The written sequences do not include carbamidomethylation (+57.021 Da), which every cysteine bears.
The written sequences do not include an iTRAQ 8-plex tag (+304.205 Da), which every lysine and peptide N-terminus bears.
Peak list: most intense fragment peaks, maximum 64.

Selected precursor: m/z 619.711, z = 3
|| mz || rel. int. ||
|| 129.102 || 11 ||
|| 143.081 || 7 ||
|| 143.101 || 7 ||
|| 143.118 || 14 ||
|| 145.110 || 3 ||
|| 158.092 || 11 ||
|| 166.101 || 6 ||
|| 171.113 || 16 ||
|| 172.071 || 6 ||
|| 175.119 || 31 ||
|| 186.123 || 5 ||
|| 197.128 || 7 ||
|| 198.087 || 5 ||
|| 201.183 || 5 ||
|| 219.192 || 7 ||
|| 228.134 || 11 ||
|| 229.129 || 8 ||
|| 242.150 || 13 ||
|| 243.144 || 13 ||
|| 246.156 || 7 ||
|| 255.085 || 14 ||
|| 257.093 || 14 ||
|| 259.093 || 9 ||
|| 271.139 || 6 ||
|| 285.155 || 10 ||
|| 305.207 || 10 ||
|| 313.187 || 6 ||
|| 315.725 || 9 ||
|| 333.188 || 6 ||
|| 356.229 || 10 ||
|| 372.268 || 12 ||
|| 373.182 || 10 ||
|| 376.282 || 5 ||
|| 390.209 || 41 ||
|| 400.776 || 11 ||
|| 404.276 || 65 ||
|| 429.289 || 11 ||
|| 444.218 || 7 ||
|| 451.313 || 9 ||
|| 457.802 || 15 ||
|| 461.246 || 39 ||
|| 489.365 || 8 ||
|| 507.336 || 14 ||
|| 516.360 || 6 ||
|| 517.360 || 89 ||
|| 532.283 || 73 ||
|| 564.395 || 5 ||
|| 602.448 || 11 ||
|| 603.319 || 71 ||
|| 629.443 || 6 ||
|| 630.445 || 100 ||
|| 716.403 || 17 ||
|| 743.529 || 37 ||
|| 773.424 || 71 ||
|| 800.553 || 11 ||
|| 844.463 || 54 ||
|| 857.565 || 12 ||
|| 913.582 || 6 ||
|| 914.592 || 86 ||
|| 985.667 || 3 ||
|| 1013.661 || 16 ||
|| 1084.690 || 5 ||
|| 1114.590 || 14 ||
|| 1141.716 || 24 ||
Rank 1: VLIIGGGDGGVLREVV
Estimated confidence: 75%
Competing matches: n/a
Explained peaks: 172.071 (int(GGG)), 228.134 (int(IGG)), 243.144 (y4-NH3++), 285.155 (int(IGGG)), 376.282 (a1), 404.276 (b1), 489.365 (a2), 517.360 (b2), 602.448 (a3), 630.445 (b3), 743.529 (b4), 800.553 (b5), 857.565 (b6), 914.592 (b7), 1114.590 (y12)

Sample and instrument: Enzyme used for proteolysis: trypsin. The peptides were measured on Q Exactive.